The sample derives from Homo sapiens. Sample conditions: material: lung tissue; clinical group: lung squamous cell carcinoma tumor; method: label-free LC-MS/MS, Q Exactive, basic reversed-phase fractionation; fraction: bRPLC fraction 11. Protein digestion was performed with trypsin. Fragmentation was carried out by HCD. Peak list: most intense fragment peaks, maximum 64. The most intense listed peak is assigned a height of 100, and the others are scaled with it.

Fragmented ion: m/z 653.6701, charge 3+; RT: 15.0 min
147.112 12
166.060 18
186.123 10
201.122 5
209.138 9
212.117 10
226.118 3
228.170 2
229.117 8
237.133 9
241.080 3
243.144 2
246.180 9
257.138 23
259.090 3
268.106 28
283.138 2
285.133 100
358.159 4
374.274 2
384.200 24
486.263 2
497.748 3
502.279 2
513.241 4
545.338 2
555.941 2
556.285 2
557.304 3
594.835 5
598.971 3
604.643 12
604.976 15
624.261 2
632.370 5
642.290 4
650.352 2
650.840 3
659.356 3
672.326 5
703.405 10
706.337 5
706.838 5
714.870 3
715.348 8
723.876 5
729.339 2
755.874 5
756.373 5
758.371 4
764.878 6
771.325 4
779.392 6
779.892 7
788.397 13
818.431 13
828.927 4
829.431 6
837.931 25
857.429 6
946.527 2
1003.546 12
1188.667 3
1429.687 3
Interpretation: FHVEEEGKGKDASGNKVK
ID confidence: very strong, 99%
Chemical formula: C84H135N25O29; Calculated mass: 1957.9858 Da; Precursor error: +1.4 ppm; Matched intensity: 75%; Backbone bonds with an ion: 15 of 17; Protein: Phosphoglycerate kinase 1 (PGK1, P00558); Observed mass: 1957.988 Da; Residues the ladder does not order: G7-K8, G14-N15
Identified fragments:
mz,ion
147.112,y1 +K
246.180,y2 +V
374.274,y3 +K
545.338,y5 +GN
632.370,y6 +S
703.405,y7 +A
818.431,y8 +D
946.527,y9 +K
1003.546,y10 +G
502.279,y10^2
1188.667,y12 +GK
594.835,y12^2
659.356,y13^2 +E
723.876,y14^2 +E
788.397,y15^2 +E
837.931,y16^2 +V
604.643,y17^3 +H
285.133,b2 +FH
384.200,b3 +V
513.241,b4 +E
642.290,b5 +E
771.325,b6 +E
228.170,y2-H2O
650.352,y13-H2O^2
650.840,y13-NH3^2
714.870,y14-H2O^2
779.392,y15-H2O^2
828.927,y16-H2O^2
257.138,a2
186.123,int. GK
201.122,int. VE-CO
209.138,int. HV-CO
229.117,int. VE
237.133,int. HV
241.080,int. EE-H2O
243.144,int. NK
259.090,int. EE
358.159,int. VEE
604.976,y17^3 M+1
779.892,y15-H2O^2 M+1
829.431,y16-H2O^2 M+1